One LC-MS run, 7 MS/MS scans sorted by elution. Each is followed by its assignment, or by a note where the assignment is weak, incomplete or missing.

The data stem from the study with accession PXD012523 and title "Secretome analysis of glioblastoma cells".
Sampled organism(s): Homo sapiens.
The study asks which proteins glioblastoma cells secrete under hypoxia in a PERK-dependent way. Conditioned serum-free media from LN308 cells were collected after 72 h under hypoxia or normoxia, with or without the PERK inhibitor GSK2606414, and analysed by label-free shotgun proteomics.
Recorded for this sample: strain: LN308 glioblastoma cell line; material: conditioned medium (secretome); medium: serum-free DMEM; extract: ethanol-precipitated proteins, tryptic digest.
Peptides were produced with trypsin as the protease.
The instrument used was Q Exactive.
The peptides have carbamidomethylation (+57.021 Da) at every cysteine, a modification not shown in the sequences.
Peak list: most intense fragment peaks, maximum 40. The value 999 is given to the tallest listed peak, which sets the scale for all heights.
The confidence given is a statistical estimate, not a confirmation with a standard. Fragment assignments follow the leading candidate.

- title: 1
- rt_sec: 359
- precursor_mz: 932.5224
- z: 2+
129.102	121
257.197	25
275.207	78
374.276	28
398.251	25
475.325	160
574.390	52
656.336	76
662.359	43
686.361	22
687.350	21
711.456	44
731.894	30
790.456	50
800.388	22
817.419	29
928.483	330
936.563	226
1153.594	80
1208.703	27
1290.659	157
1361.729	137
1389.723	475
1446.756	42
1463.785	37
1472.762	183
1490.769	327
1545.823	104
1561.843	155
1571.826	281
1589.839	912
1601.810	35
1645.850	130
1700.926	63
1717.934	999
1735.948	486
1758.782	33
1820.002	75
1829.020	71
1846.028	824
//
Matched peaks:
275.207,y2+ +KK
374.276,y3+ +V
475.325,y4+ +T
574.390,y5+ +V
711.456,y6+ +H
936.563,y9+ +PGA
1208.703,y12+ +SGK
398.251,b4+
656.336,b6+ +EE
800.388,b8+ +SG
928.483,b9+ +K
1153.594,b12+ +PGA
1290.659,b13+ +H
1389.723,b14+ +V
1490.769,b15+ +T
1589.839,b16+ +V
1717.934,b17+ +K
129.102,y1-H2O+
257.197,y2-H2O+
686.361,b14-H2O++
1472.762,b15-H2O+
1571.826,b16-H2O+
1361.729,a14+
1561.843,a16+
Leading candidate: AVAREESGKPGAHVTVKK
Conf.: confident
Precursor error: -1.3 ppm | Neutral mass: 1863.030 Da | Order not fixed by the main ion series: A1-R4, S7-G8, P10-A12

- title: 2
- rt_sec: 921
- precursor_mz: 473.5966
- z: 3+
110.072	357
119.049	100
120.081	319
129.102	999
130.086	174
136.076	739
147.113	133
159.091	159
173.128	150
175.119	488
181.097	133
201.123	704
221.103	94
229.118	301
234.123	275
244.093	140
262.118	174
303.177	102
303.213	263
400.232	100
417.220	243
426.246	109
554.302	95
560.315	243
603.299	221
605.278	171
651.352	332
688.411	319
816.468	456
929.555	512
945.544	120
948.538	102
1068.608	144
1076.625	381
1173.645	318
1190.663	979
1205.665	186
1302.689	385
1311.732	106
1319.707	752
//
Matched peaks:
175.119,y1+ +R
303.213,y2+ +K
560.315,y4+ +QE
688.411,y5+ +K
816.468,y6+ +Q
929.555,y7+ +I
1076.625,y8+ +F
1190.663,y9+ +N
1319.707,y10+ +E
229.118,b2+ +VE
1173.645,y9-NH3+
1302.689,y10-NH3+
651.352,y10-H2O++
201.123,a2+
234.123,NF-CO internal
244.093,EN internal
262.118,NF internal
120.081,immonium F
Leading candidate: VENFIQKQEKR
Conf.: confident
Precursor error: +0.1 ppm | Neutral mass: 1417.768 Da | Order not fixed by the main ion series: Q8-E9

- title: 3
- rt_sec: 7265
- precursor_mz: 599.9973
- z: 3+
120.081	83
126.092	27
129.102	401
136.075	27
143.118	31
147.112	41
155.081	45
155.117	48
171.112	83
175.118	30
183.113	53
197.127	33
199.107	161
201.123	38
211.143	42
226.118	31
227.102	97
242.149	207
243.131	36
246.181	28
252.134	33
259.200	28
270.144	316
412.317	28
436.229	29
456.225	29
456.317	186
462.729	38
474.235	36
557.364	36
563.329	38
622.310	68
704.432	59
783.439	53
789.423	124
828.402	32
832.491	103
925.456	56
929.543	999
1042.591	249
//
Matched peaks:
175.118,y1+ +R
563.329,y4+ +LFQ
789.423,y6+ +PE
201.123,a2+
120.081,immonium F
Leading candidate: EVIELPLTNPELFQR
Conf.: possible
Neutral mass: 1796.970 Da

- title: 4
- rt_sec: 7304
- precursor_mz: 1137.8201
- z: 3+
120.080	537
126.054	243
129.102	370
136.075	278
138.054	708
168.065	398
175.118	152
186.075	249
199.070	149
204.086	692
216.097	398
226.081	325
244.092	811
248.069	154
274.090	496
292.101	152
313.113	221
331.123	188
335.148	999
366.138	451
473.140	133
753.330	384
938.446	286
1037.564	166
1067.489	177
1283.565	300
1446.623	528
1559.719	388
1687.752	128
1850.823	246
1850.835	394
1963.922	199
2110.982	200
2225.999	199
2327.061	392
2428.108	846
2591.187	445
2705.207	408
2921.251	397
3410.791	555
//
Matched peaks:
175.118,y1+ +R
335.148,y2+ +C
753.330,y6+
938.446,y8+ +GK
1067.489,y9+ +E
1283.565,y11+ +SE
1446.623,y12+ +Y
1559.719,y13+ +L
1687.752,y14+ +Q
1850.835,y15+ +Y
1963.922,y16+ +I
2110.982,y17+ +F
2225.999,y18+ +D
2327.061,y19+ +T
2428.108,y20+ +T
2591.187,y21+ +Y
2705.207,y22+ +N
2921.251,y24+ +SE
244.092,b2+ +NE
331.123,b3+ +S
226.081,b2-H2O+
313.113,b3-H2O+
473.140,b4-H2O+
216.097,a2+
248.069,SC internal
120.080,immonium F
136.075,immonium Y
Leading candidate: NESCSENYTTDFIYQLYSEEGKGVFDCR
Conf.: confident
Precursor error: +1.2 ppm | Neutral mass: 3410.438 Da | Order not fixed by the main ion series: N1-E2, S5-E6, S18-E19, G21-K22, G23-D26

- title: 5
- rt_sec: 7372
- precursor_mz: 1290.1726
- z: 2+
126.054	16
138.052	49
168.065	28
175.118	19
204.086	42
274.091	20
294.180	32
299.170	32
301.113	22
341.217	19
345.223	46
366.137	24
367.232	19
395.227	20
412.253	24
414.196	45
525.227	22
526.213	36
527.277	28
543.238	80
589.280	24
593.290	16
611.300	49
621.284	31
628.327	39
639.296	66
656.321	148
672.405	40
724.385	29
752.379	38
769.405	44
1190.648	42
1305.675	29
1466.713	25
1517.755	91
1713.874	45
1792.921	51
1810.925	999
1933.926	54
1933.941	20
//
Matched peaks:
175.118,y1+ +R
345.223,y3+ +AV
672.405,y6+ +LVD
1190.648,y10+
1305.675,y11+ +D
1713.874,y15+
1810.925,y16+ +P
543.238,b5+
656.321,b6+ +L
769.405,b7+ +I
525.227,b5-H2O+
526.213,b5-NH3+
639.296,b6-NH3+
752.379,b7-NH3+
628.327,a6+
294.180,PPV internal
299.170,ANL internal
301.113,DAN internal
341.217,NLI internal
412.253,ANLI internal
414.196,DANL internal
621.284,PPVPDD internal
Leading candidate: IEDANLIPPVPDDKFQDLVDAVR
Conf.: confident
Precursor error: +1.1 ppm | Neutral mass: 2578.331 Da | Order not fixed by the main ion series: I1-N5, P9-D12, K14-D17, L18-D20, A21-V22

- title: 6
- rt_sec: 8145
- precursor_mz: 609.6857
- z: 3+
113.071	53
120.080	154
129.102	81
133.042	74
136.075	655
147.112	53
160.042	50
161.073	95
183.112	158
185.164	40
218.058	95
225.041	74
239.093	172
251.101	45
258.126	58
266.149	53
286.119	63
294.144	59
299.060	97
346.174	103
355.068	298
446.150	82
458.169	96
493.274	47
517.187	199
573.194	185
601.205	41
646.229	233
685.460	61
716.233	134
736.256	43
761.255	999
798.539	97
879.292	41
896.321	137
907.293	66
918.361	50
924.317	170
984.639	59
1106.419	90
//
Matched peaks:
147.112,y1+ +K
685.460,y6+
798.539,y7+ +L
984.639,y9+ +SV
218.058,b2+ +GC
129.102,y1-H2O+
133.042,immonium C(cam)
Leading candidate: GCIVDANLSVLNLVIVK
Conf.: probable
Precursor error: +0.9 ppm | Neutral mass: 1826.035 Da | Order not fixed by the main ion series: G1-C2, I3-L8, S9-V10, N12-V16

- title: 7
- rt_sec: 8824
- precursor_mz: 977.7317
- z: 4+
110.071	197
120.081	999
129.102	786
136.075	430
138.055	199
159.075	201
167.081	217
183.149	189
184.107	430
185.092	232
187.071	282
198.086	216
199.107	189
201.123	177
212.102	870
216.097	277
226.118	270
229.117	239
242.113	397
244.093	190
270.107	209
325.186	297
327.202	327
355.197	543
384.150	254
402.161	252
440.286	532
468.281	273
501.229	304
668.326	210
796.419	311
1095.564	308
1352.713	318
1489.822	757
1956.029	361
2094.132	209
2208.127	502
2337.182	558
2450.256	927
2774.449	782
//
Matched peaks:
668.326,y6+
796.419,y7+ +K
1095.564,y10+ +AID
1352.713,y12+ +KE
2208.127,y20+
2337.182,y21+ +E
2450.256,y22+ +L
2774.449,y25+ +PNI
187.071,b2+ +DA
402.161,b4+ +TN
501.229,b5+ +V
129.102,y1-H2O+
270.107,b3-H2O+
384.150,b4-H2O+
159.075,a2+
184.107,PN-CO internal
198.086,TN-H2O internal
201.123,ID-CO internal
212.102,PN internal
216.097,TN internal
229.117,ID internal
244.093,EN internal
325.186,PNI internal
120.081,immonium F
136.075,immonium Y
Leading candidate: DATNVGDEGGFAPNILENSEALELVKEAIDKAGYTEK
Conf.: probable
Precursor error: -0.9 ppm | Neutral mass: 3906.898 Da | Order not fixed by the main ion series: D1-A2, T3-N4, G6-A12, P13-I15, N18-V25, K26-E27, A28-D30, A32-K37